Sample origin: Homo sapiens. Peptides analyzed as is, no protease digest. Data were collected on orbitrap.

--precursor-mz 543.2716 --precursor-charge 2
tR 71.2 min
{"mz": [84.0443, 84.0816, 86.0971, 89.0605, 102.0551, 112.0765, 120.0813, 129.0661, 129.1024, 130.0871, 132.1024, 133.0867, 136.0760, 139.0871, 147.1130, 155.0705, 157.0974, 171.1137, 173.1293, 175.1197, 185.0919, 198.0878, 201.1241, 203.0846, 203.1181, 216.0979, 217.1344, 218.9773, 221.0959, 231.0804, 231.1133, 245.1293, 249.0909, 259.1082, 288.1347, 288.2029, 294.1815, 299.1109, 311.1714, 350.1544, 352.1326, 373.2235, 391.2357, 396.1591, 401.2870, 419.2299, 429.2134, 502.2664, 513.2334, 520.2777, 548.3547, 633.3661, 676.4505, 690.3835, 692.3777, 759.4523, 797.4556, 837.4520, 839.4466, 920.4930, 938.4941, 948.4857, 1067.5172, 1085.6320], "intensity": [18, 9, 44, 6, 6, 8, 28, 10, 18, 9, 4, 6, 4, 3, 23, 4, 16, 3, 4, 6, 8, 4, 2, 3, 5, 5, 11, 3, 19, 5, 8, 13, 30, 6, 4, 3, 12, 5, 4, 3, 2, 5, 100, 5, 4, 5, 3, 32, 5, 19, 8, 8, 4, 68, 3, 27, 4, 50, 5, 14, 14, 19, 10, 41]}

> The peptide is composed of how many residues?
Its length is 9 residues.

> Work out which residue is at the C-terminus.
It is lysine (K).

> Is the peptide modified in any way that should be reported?
Yes, report oxidation on M1.

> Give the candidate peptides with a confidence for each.
M(+15.99)TFGIEPFK - firm, 99%

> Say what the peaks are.
84.0443 E-18 immonium
84.0816 K-17 immonium
86.0971 L/I immonium
102.0551 E immonium
120.0813 F immonium
129.1024 y(1)-18
130.0871 y(1)-17
147.1130 y(1)
171.1137 int. GI
185.0919 b(2)-64
217.1344 int. PF-28
221.0959 a(2)
231.0804 b(2)-18
245.1293 int. PF
249.0909 b(2)
294.1815 y(2)
373.2235 y(3)-18
391.2357 y(3)
396.1591 b(3)
419.2299 y(7)(2+)
502.2664 y(4)-18
520.2777 y(4)
633.3661 y(5)
690.3835 y(6)
837.4520 y(7)
920.4930 y(8)-18
938.4941 y(8)

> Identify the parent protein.
Condensin complex subunit 3 (NCAPG, Q9BPX3), residues 650 to 658.

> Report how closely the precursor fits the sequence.
Theory gives m/z 543.2704; the error is then +2.1 ppm.